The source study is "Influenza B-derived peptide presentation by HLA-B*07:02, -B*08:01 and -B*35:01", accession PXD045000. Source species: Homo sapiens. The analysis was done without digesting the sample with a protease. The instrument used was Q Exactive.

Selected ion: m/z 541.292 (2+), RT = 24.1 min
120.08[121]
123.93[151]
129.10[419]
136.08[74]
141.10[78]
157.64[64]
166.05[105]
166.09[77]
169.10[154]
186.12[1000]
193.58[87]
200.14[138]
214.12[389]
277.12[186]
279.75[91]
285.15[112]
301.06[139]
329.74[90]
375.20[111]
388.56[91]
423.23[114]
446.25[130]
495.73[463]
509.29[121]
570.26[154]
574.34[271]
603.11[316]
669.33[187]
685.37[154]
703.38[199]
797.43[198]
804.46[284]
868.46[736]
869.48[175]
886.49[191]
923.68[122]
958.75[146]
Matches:
1) NVAKVM[Oxidation]KEF (0.99)
Formula: C48H80N12O14S
Cleavages seen: 6 of 8
Species: Homo sapiens
Precursor neutral mass: 1080.569 Da
What each peak is: a2 at 186.12, y7 at 868.46, b2 at 214.12, y7-CH4SO at 804.46, y6 at 797.43, y5 at 669.33, y2-H2O at 277.12, y4 at 570.26, internal-AK at 200.14, prec-CH4SO^2+ at 509.29, immonium F at 120.08, y3 at 423.23, b3 at 285.15, internal-KVM[Oxidation] at 375.20, y1 at 166.09